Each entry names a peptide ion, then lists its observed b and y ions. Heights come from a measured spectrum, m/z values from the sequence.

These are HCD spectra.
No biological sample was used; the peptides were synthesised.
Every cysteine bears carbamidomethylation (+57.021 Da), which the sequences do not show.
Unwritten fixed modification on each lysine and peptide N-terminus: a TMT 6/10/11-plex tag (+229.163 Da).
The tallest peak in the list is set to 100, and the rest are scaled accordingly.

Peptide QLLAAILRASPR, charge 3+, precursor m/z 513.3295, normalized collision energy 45
175.119 40 y1
272.172 19 y2
293.675 3 y5++
350.217 3 y6++
358.229 92 b1
359.204 5 y3
406.759 2 y7++
430.241 32 y4
442.277 3 y8++
471.313 100 b2
477.796 4 y9++
534.338 8 y10++
554.874 6 b8++
584.397 74 b3
586.342 2 y5
590.392 2 b9++
590.880 12 y11++
633.908 4 b10++
655.434 82 b4
726.471 53 b5
812.510 3 y7
839.555 8 b6
883.547 5 y8
952.639 3 b7
954.584 9 y9
1067.668 5 y10
1180.752 3 y11

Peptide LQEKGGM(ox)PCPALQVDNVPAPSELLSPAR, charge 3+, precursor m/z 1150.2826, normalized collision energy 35
175.119 3 y1
343.209 4 y3
343.254 4 b1
430.241 4 y4
471.313 2 b2
479.310 1 b4++
485.272 4 y9++
536.332 4 b6++
543.325 3 y5
600.355 3 b3
609.849 8 b7++
656.409 5 y6
738.391 16 b9++
785.452 2 y7
822.436 20 b11++
872.484 2 y8
878.978 13 b12++
943.007 15 b13++
957.613 3 b4
969.536 16 y9
992.542 4 b14++
1014.635 2 b5
1040.573 5 y10
1050.055 7 b15++
1071.656 5 b6
1107.077 12 b16++
1116.078 1 y21++
1137.626 100 y11
1156.611 6 b17++
1218.692 8 b7
1236.695 7 y12
1350.738 15 y13
1465.765 12 y14
1475.775 2 b9
1564.833 8 y15
1692.891 6 y16
1805.976 2 y17
1974.065 2 y19

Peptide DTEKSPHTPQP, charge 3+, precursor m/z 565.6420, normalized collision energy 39
116.071 27 y1
244.129 7 y2
341.182 14 y3
345.197 48 b1
446.245 21 b2
466.776 33 b4++
510.292 100 b5++
558.819 13 b6++
575.287 8 b3
627.348 85 b7++
677.872 18 b8++
790.428 7 b10++

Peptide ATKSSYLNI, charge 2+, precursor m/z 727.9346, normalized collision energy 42
132.102 4 y1
246.145 11 y2
301.207 36 b1
402.255 20 b2
423.776 23 b4++
467.292 100 b5++
548.824 78 b6++
605.366 30 b7++
662.387 21 b8++
759.513 3 b3
846.545 4 b4
933.577 7 b5
1053.614 7 y7
1096.640 7 b6
1154.662 2 y8
1209.724 1 b7

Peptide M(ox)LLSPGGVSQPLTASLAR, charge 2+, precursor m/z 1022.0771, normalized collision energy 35
175.119 14 y1
246.156 2 y2
359.240 3 y3
377.206 19 b1
446.272 4 y4
490.290 14 b2
517.309 6 y5
603.374 15 b3
618.357 5 y6
677.378 2 y14++
690.406 15 b4
731.441 1 y7
828.494 22 y8
901.501 3 b7
956.552 7 y9
1000.570 3 b8
1043.584 12 y10
1087.602 2 b9
1142.653 3 y11
1199.674 6 y12
1215.661 5 b10
1256.696 11 y13
1353.749 100 y14
1440.781 55 y15
1553.865 23 y16
1666.949 16 y17

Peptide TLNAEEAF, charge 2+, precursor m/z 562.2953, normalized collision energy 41
166.086 67 y1
237.123 13 y2
331.218 31 b1
444.302 31 b2
558.345 100 b3
629.382 81 b4
758.425 77 b5
887.467 25 b6